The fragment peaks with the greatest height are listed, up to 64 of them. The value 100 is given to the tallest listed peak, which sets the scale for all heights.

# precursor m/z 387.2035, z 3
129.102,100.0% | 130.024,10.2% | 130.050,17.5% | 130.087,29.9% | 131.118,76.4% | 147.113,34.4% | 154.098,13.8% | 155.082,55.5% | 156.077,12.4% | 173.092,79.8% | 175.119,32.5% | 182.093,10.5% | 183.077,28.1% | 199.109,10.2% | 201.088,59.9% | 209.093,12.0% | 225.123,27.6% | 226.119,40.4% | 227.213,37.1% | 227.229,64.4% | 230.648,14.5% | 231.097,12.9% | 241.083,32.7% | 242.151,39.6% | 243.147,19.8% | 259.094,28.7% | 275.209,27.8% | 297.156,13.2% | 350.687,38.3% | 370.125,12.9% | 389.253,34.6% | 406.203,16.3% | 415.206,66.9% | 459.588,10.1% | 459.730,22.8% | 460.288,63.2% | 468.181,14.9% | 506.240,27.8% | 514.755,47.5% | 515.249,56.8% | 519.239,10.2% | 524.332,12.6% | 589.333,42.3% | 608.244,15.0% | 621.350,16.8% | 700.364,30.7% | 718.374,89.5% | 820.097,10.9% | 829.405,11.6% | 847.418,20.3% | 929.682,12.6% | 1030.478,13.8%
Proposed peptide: LQAEEEANKK
Certainty: very strong, 99%
Elemental formula: C48H82N14O19
Bond coverage: 8 of 9
From protein: Plectin (pleca, A0A8M9P1W1)
Species: Danio rerio
Precursor neutral mass: 1158.589 Da
Residues the ladder does not order: L1-Q2
Fragment annotation:
129.102  y1-H2O+
130.087  y1-NH3+
147.113  y1+
173.092  int(AE-CO)
183.077  int(AE-H2O)
201.088  int(AE)
225.123  b2-NH3+
230.648  y4++
231.097  int(EE-CO)
241.083  int(EE-H2O)
242.151  b2+
243.147  int(NK)
259.094  int(EE)
275.209  y2+
350.687  y6-H2O++
389.253  y3+
415.206  y7-H2O++
459.730  y8++
460.288  y4+
514.755  y9-H2O++
515.249  y9-NH3++
589.333  y5+
700.364  y6-H2O+
718.374  y6+
829.405  y7-H2O+
847.418  y7+

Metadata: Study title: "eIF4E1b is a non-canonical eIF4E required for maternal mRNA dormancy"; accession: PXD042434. This sample is of Danio rerio origin. Proteolytic enzyme: trypsin. Fragmented by HCD.